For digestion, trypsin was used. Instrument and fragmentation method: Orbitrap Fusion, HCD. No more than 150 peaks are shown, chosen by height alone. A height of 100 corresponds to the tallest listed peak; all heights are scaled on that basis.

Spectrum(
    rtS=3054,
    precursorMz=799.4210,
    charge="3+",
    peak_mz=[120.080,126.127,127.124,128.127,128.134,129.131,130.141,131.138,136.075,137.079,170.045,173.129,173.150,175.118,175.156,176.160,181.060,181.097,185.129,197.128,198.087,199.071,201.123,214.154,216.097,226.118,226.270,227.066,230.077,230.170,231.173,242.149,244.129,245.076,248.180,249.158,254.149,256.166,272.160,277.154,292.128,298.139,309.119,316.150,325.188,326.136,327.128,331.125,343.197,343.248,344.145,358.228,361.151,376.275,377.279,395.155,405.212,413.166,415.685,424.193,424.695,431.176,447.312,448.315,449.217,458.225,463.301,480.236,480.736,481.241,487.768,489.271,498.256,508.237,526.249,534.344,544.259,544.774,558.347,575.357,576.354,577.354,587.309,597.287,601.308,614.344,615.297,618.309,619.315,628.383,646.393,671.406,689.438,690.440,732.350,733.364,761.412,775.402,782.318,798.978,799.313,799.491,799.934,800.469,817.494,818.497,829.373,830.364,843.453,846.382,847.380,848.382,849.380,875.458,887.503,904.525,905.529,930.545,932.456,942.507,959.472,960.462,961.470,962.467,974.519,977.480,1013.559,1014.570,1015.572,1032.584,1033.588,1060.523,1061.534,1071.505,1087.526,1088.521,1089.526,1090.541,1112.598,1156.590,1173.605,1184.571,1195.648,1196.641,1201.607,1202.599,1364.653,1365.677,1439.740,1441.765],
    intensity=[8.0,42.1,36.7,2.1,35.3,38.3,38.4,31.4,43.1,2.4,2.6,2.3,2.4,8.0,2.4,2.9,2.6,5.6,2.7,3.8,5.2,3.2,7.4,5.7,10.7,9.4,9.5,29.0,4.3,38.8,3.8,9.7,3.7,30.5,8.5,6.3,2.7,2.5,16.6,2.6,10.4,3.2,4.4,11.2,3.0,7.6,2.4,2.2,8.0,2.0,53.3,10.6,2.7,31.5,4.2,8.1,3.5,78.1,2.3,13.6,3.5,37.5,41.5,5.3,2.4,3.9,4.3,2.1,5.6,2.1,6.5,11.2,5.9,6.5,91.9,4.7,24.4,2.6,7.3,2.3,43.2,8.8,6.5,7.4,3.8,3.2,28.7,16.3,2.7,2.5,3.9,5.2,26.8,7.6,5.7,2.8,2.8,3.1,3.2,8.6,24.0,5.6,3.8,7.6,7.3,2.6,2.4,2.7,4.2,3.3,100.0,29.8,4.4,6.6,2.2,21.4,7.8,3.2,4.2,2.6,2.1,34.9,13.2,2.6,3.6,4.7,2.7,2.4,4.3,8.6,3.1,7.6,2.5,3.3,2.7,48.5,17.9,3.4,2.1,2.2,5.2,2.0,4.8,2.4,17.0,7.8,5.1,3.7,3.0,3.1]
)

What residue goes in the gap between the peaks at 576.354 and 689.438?
Measured gap 113.084 versus residue mass 113.084: a match to leucine or isoleucine (L/I).

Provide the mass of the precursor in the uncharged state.
That works out to 2395.241 Da: (m/z − 1.00728) × 3.

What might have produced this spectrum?
[+229.1629]-QMENDIQLYQSQLEAK[+229.1629] 99%

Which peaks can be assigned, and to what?
y1 376.275, y2 447.312, y3 576.354, y4 689.438, y5 817.494, y6 904.525, y7 1032.584, y8 1195.648, b1 358.228, b2 489.271, b3 618.309, b4 732.350, b5 847.380, b6 960.462, b7 1088.521, b8 1201.607, y3-18 558.347, y6-17 887.503, b5-18 829.373, b7-17 1071.505, b8-17 1184.571, a7 1060.523, a8 1173.605, int QLY 405.212, int SQLE 458.225, imm Y 136.075, cleaved tag 230.170, reporter ion 126.127, reporter ion 127.124, reporter ion 128.127, reporter ion 128.134, reporter ion 129.131, reporter ion 130.141, reporter ion 131.138, imm Y 13C 137.079, cleaved tag 13C 231.173, y1 13C 377.279, y2 13C 448.315, y3 13C 577.354, b3 13C 619.315, y4 13C 690.440, y5 13C 818.497, b5 13C 848.382, b5 13C2 849.380, y6 13C 905.529, b6 13C 961.470, b6 13C2 962.467, y7 13C 1033.588, a7 13C 1061.534, b7 13C 1089.526, y8 13C 1196.641

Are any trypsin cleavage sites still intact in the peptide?
Zero.